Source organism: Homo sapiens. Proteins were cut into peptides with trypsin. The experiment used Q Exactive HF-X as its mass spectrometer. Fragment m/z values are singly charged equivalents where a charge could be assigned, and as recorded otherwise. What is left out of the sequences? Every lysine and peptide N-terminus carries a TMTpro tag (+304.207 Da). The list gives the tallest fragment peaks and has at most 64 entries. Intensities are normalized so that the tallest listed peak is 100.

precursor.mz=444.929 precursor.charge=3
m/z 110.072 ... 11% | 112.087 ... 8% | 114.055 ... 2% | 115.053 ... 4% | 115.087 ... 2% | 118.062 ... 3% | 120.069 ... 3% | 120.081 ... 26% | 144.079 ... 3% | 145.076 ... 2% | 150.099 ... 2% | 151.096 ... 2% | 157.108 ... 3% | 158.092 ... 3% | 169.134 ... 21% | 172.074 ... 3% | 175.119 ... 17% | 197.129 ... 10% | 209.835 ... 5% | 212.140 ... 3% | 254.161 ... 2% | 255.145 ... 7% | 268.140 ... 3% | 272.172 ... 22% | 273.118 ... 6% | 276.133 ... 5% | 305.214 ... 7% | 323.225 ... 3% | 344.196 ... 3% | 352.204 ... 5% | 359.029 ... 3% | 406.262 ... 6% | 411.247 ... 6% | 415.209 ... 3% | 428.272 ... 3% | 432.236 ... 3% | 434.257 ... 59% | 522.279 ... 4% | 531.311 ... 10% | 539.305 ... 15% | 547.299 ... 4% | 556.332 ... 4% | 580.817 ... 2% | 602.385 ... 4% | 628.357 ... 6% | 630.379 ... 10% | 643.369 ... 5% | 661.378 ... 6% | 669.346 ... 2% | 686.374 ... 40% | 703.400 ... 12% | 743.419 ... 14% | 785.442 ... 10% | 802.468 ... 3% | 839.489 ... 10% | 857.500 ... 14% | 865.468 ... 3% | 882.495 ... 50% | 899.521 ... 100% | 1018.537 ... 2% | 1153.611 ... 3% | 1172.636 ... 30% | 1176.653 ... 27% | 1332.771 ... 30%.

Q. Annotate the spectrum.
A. 112.087: Imm-R-NH3 | 120.081: Imm-F | 157.108: y1-H2O | 158.092: y1-NH3 | 169.134: internal PV-CO | 175.119: y1 | 197.129: internal PV | 254.161: y2-H2O | 255.145: y2-NH3 | 272.172: y2 | 276.133: internal FQ | 305.214: tag ion | 344.196: internal PVF | 352.204: y5²⁺ | 406.262: a1 | 411.247: y3-NH3 | 428.272: y3 | 432.236: internal FQR | 434.257: b1 | 531.311: b2 | 539.305: y4-NH3 | 556.332: y4 | 602.385: a3 | 628.357: internal PVFQR | 630.379: b3 | 686.374: y5-NH3 | 703.400: y5 | 785.442: y6-NH3 | 802.468: y6 | 882.495: y7-NH3 | 899.521: y7 | 1332.771: precursor

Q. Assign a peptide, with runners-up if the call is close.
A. EPVFQRPR [very strong]